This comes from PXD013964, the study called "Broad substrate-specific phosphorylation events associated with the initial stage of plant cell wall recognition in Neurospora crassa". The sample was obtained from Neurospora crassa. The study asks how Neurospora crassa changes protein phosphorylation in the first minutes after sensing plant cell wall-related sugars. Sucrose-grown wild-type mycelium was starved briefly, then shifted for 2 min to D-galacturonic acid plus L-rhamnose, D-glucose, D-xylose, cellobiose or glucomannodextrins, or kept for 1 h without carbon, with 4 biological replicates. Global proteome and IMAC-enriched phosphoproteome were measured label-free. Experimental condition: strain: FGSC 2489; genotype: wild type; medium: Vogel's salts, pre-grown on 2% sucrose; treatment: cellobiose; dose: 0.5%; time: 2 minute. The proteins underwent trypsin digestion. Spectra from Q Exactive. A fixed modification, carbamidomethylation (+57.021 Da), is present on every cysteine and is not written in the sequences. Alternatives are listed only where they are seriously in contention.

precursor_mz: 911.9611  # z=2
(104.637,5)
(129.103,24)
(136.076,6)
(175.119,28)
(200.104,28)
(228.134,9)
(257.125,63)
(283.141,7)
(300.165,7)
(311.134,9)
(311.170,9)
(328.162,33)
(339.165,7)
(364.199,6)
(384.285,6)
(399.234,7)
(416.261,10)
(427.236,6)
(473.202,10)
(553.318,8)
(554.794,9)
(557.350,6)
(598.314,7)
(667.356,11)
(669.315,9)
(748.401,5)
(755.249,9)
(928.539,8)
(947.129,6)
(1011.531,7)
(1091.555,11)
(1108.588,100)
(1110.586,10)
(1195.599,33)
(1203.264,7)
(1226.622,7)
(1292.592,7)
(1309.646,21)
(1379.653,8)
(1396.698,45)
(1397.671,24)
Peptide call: AQGAVSNSPSSGLNHQLR
Probability: 99%
Modifications: none
Elemental formula: C74H123N27O27
Calculated mass: 1821.9082 Da
Error: -0.3 ppm
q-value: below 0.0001
Protein: Translation initiation factor eIF4E3 (NCU09546, Q7S2B5)
Location: 138-155
Measured neutral mass: 1821.908 Da
Residues whose order the peaks leave open: A1-Q2, S10-L13, Q16-L17
Labelled peaks: 175.119 -> y1, 416.261 -> y3, 553.318 -> y4, 667.356 -> y5, 1011.531 -> y9, 1108.588 -> y10, 554.794 -> y10++, 1195.599 -> y11, 598.314 -> y11++, 1309.646 -> y12, 1396.698 -> y13, 200.104 -> b2, 257.125 -> b3, 328.162 -> b4, 427.236 -> b5, 399.234 -> y3-NH3, 1091.555 -> y10-NH3, 1379.653 -> y13-NH3, 311.134 -> b4-NH3, 300.165 -> a4, 228.134 -> int. LN